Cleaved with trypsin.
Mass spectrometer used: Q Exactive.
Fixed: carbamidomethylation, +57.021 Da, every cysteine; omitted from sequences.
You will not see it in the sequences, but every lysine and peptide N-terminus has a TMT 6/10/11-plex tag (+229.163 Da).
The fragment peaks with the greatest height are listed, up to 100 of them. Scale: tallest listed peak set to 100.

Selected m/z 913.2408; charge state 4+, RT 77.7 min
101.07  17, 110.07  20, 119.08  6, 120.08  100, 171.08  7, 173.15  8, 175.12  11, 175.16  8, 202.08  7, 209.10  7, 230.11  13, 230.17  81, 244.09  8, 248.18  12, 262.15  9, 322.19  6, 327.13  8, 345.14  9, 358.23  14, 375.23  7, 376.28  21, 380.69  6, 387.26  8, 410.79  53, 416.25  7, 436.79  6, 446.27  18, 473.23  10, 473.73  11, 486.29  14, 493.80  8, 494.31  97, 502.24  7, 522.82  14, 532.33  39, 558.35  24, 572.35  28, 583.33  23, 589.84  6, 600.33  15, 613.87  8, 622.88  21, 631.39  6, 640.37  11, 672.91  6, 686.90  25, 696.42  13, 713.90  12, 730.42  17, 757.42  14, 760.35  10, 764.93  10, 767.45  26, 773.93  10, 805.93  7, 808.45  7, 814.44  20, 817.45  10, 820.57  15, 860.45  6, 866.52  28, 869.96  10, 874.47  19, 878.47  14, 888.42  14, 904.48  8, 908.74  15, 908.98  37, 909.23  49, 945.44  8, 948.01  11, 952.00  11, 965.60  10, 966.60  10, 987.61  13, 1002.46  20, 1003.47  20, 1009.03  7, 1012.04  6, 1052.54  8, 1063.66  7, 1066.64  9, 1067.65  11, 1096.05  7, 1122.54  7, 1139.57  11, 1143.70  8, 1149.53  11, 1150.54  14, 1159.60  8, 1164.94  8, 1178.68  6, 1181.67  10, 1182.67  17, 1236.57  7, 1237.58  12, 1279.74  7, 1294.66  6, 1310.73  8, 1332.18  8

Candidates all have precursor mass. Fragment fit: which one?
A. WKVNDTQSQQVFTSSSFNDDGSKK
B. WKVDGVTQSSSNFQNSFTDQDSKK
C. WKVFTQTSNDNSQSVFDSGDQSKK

B, peptide WKVDGVTQSSSNFQNSFTDQDSKK. b and y ions with a match: 7 for A, 35 for B and 8 for C.

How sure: firm
Fragment assignments:
| m/z | ion |
|---|---|
| 101.07 | Q immonium |
| 120.08 | F immonium |
| 202.08 | int SN |
| 230.11 | int TQ |
| 230.17 | cleaved tag |
| 244.09 | int DQ |
| 327.13 | int TDQ-18 |
| 345.14 | int TDQ |
| 376.28 | y1 |
| 387.26 | b2^2 |
| 410.79 | y3^2 |
| 416.25 | b1 |
| 436.79 | b3^2 |
| 494.31 | b4^2 |
| 522.82 | b5^2 |
| 532.33 | y5^2 |
| 572.35 | b6^2 |
| 589.84 | y6^2 |
| 613.87 | b7-18^2 |
| 622.88 | b7^2 |
| 640.37 | y7^2 |
| 686.90 | b8^2 |
| 713.90 | y8^2 |
| 730.42 | b9^2 |
| 757.42 | y9^2 |
| 764.93 | b10-18^2 |
| 773.93 | b10^2 |
| 805.93 | y10-17^2 |
| 808.45 | b11-18^2 |
| 814.44 | y10^2 |
| 817.45 | b11^2 |
| 820.57 | y3 |
| 869.96 | y11-17^2 |
| 874.47 | b12^2 |
| 878.47 | y11^2 |
| 908.74 | prec-18^4 |
| 908.98 | prec-17^4 |
| 909.23 | prec-17^4 iso1 |
| 948.01 | b13^2 |
| 952.00 | y12^2 |
| 987.61 | b4 |
| 1009.03 | y13^2 |
| 1012.04 | b14^2 |
| 1052.54 | y14^2 |
| 1063.66 | y5 |
| 1096.05 | y15^2 |
| 1139.57 | y16^2 |
| 1143.70 | b6 |
| 1178.68 | y6 |
| 1279.74 | y7 |
| 1294.66 | y19-18^2 |
| 1332.18 | y20^2 |
Looks chimeric with: QQNCQGGFSSTQDTVVALHALSR (3+, m/z 911.79): y1 175.12, y2 262.15, y3 375.23, y4 446.27, b2 486.29, y5 583.33, b3 600.33, y6 696.42, y7 767.45, y8 866.52, b5 888.42, b6 945.44, y9 965.60, b7 1002.46, y10 1066.64, b8 1149.53, y11 1181.67, b9 1236.57